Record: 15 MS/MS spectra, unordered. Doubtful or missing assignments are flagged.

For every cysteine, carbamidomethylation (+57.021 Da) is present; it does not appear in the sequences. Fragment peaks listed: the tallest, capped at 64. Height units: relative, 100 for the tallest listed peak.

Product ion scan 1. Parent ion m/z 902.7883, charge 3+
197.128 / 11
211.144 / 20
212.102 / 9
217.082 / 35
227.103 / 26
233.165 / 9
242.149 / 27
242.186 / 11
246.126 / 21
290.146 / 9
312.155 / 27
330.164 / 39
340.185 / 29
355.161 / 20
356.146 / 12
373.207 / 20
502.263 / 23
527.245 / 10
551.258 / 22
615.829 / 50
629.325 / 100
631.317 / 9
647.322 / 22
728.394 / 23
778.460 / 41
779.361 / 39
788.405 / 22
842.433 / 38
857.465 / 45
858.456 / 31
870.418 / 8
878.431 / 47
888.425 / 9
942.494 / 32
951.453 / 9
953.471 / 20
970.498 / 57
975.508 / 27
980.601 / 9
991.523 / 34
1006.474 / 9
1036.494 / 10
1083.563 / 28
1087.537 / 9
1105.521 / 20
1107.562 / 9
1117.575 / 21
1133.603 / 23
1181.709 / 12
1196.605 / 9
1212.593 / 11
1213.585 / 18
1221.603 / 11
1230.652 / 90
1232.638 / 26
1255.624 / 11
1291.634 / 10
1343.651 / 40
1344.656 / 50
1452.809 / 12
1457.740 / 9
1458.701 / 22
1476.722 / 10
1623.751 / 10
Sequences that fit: not identified

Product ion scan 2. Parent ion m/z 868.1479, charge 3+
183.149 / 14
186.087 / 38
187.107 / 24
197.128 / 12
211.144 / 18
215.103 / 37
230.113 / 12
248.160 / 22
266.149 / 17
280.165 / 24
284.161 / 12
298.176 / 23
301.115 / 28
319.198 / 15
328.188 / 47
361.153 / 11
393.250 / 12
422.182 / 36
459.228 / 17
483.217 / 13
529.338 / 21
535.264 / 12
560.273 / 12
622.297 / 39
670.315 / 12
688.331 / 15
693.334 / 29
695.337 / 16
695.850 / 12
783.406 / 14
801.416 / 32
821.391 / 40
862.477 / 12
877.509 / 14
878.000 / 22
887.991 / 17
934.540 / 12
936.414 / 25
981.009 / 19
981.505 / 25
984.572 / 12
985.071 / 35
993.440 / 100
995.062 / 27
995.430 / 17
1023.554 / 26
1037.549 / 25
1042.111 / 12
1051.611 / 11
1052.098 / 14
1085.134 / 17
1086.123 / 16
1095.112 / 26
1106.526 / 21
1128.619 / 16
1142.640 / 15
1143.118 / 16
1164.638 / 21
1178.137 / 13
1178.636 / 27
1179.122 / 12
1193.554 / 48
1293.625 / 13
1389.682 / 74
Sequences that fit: no reliable match

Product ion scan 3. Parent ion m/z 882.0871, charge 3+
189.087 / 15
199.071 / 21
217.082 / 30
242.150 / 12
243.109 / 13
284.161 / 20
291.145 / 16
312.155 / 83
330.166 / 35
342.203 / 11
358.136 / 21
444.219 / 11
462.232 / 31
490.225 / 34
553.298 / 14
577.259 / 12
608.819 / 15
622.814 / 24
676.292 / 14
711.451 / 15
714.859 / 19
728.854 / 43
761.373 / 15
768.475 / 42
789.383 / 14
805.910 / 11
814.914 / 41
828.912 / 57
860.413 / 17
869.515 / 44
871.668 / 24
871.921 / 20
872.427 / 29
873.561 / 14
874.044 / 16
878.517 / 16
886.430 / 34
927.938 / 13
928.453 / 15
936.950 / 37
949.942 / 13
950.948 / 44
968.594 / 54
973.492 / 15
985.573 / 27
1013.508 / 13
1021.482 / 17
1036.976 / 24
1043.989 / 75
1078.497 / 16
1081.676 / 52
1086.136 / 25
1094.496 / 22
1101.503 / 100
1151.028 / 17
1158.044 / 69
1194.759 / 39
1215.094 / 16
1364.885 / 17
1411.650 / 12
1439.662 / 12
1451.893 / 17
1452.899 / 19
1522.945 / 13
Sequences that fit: not identified

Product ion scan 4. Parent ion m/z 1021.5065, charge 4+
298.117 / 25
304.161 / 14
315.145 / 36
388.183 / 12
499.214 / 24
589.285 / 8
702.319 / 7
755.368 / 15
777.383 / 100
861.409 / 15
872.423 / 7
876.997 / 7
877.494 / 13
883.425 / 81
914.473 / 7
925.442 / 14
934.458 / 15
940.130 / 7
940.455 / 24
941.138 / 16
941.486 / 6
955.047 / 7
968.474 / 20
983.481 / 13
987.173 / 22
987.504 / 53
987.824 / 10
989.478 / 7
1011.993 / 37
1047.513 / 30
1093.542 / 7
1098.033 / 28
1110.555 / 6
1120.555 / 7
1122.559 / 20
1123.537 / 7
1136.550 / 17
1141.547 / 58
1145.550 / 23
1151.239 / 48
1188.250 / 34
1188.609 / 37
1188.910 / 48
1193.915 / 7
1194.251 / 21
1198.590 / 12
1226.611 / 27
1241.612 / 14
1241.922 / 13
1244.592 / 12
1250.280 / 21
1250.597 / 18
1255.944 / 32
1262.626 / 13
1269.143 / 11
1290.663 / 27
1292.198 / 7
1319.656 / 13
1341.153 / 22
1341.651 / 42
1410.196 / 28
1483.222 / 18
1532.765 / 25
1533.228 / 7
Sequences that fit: no reliable match

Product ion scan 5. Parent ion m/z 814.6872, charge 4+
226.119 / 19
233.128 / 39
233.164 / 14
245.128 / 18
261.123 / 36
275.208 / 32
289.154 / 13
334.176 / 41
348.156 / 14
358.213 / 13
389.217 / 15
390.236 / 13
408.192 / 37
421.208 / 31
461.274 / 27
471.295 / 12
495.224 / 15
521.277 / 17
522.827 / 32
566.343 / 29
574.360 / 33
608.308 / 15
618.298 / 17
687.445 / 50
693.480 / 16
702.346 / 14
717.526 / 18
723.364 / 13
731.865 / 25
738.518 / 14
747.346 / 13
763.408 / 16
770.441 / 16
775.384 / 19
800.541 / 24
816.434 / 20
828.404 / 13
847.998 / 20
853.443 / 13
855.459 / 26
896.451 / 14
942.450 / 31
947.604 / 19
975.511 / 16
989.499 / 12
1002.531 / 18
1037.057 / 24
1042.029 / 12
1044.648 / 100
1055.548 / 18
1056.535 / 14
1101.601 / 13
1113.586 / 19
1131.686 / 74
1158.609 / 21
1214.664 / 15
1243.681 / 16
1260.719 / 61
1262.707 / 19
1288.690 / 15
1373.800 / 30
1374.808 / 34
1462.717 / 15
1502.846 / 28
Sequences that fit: no confident match

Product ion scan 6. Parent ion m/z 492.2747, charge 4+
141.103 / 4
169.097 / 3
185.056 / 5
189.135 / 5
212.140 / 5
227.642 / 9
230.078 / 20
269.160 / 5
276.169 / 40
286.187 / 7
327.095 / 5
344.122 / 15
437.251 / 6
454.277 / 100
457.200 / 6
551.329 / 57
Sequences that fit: no confident match

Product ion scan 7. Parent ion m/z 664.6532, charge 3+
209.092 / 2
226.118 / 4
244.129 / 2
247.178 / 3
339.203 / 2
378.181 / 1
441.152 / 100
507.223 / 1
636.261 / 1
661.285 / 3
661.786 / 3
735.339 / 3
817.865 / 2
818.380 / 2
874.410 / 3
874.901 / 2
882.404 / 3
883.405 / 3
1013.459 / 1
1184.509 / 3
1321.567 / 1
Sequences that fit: {"DKLAELHGNMFVEECAK isolated at M+1": 0.90}
Elemental formula: C85H135N23O28S2; Calculated monoisotopic mass: 1989.9288 Da; Share of listed intensity explained: 24%
Assignments:
226.118  b2-H2O
661.786  y11²⁺ iso1
1184.509  y10
883.405  y7 iso1
874.410  y15²⁺
882.404  y7
661.285  y11²⁺
735.339  y6
244.129  b2
339.203  b3-H2O
817.865  y14²⁺
636.261  y5
507.223  y4
378.181  y3
1321.567  y11

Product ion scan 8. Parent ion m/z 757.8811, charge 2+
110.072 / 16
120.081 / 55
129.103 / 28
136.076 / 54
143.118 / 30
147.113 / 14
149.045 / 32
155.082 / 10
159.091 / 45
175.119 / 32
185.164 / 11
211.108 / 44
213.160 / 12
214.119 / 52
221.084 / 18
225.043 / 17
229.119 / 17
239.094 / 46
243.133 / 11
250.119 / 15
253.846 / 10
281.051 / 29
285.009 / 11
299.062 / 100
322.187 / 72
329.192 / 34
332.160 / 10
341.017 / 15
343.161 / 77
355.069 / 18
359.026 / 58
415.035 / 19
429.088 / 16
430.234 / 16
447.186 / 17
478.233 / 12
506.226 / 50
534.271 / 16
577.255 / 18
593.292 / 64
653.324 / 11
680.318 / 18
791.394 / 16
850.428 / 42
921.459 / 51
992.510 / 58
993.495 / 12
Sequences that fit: no confident match

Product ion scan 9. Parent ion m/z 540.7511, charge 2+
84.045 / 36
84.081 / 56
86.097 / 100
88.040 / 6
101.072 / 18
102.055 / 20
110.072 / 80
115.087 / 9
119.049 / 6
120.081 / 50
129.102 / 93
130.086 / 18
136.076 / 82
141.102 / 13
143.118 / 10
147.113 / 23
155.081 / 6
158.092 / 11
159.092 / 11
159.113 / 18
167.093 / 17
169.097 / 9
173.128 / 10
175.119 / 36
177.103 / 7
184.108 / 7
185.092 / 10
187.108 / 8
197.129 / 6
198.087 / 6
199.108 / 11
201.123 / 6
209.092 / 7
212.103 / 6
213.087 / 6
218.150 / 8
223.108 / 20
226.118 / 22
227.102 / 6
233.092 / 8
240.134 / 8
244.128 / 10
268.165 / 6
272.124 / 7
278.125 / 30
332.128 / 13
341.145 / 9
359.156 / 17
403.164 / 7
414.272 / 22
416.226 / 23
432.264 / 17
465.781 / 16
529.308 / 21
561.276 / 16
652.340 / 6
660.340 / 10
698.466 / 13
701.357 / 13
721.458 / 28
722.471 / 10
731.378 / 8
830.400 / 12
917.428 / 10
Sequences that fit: {"YSEGDLPGSR": 0.90}
Elemental formula: C45H69N13O18; Calculated monoisotopic mass: 1079.4884 Da; Precursor error: -0.7 ppm; Share of listed intensity explained: 33%
Assignments:
86.097  imm. L/I
136.076  imm. Y
84.045  imm. E-H2O
175.119  y1
416.226  y4
529.308  y5
102.055  imm. E
223.108  a2
701.357  y7
830.400  y8
158.092  y1-NH3
917.428  y9
233.092  b2-H2O
268.165  internal LPG
88.040  imm. D

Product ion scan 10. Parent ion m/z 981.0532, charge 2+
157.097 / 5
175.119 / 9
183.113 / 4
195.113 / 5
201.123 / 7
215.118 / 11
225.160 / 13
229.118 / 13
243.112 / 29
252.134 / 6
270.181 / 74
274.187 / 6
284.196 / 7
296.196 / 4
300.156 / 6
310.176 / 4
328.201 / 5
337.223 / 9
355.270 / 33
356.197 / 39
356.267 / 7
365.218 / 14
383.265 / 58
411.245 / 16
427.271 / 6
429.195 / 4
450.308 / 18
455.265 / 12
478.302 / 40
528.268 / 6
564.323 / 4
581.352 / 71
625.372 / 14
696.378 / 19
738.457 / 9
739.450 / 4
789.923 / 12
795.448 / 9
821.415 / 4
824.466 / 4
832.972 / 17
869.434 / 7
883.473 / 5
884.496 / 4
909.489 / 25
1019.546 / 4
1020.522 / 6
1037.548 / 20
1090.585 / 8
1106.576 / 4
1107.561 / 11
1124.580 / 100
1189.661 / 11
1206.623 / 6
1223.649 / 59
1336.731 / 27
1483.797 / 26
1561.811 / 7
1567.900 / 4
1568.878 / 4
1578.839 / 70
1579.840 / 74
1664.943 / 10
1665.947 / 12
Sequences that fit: no reliable match

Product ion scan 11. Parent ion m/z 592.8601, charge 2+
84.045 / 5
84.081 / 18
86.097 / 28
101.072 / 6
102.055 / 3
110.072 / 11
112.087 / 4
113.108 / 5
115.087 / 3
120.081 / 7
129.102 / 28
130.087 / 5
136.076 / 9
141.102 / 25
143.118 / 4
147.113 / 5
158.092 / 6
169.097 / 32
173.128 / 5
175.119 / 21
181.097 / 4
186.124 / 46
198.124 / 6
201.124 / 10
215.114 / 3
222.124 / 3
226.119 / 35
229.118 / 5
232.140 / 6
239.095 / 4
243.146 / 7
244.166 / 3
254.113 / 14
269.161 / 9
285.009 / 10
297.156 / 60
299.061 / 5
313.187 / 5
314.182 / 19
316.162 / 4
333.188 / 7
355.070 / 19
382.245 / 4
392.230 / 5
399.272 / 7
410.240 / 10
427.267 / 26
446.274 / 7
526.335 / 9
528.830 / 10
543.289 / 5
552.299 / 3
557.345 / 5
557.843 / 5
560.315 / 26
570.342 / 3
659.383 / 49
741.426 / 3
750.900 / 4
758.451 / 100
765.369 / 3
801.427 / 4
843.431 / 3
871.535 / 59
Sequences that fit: not identified

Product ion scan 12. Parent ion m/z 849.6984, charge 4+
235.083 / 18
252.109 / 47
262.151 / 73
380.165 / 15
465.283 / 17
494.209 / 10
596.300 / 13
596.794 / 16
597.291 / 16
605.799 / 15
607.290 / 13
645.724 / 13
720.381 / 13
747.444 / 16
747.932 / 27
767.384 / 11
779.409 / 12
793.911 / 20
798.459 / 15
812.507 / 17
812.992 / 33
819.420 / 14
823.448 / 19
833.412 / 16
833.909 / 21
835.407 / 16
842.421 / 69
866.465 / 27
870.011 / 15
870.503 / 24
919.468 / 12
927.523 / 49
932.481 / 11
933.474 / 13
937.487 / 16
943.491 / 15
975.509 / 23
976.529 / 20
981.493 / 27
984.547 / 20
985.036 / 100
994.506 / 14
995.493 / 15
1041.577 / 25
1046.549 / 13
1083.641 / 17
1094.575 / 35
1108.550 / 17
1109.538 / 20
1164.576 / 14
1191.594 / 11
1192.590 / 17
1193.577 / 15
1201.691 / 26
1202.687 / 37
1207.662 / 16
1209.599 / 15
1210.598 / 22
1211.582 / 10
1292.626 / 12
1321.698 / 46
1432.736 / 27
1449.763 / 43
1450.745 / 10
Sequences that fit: no reliable match

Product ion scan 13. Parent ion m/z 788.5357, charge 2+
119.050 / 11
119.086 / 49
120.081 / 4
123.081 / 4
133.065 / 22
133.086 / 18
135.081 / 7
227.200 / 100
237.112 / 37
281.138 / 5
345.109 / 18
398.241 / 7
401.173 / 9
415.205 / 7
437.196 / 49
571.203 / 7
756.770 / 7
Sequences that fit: not identified

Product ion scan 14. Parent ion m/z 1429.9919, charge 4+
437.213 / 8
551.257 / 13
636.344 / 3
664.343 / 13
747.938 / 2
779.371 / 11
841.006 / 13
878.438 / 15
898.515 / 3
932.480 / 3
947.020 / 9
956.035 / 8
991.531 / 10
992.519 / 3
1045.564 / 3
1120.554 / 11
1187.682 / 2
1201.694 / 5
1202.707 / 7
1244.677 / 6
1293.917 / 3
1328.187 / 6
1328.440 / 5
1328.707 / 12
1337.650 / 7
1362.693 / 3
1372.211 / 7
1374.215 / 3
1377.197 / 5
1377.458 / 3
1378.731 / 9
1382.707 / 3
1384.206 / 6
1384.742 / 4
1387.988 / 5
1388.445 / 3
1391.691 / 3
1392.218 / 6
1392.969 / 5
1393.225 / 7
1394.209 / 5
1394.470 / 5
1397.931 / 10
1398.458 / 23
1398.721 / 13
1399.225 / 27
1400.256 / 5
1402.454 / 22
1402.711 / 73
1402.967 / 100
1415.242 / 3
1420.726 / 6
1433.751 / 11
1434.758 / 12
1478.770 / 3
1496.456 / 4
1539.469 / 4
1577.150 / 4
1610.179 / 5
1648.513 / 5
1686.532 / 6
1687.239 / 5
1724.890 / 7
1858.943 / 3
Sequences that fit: not identified

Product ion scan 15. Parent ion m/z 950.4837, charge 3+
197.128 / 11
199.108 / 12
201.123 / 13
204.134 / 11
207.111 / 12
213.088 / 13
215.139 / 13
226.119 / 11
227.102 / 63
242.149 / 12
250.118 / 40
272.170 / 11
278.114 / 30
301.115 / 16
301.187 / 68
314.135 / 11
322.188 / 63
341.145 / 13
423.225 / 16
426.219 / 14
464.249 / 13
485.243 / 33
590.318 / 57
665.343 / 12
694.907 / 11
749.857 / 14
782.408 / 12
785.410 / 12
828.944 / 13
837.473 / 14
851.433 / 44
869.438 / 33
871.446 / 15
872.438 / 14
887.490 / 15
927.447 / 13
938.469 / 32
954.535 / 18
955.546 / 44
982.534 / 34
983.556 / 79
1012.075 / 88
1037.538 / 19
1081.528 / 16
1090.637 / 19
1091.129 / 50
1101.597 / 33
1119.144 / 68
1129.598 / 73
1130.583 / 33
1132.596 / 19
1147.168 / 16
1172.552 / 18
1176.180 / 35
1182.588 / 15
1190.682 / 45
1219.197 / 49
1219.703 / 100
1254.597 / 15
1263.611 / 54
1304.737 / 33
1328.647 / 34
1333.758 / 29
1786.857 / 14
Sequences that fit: unknown

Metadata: Sample origin: Homo sapiens. The study asks how SIRT6 and the anaphase-promoting complex (APC/C) regulate each other during mitosis. HEK293T cells stably expressing FLAG-tagged SIRT6 or an empty vector were arrested in mitosis with paclitaxel, and anti-FLAG immunoprecipitates were analysed by affinity purification mass spectrometry to find SIRT6 interaction partners. Recorded for this sample: strain: HEK293T; material: cells; treatment: paclitaxel (mitotic arrest); time: mitosis; medium: DMEM with 10% fetal bovine serum; extract: anti-FLAG immunoprecipitation, in-gel digest. Digested with trypsin. The peptide ions were fragmented by HCD; the mass spectrometer was Q Exactive HF.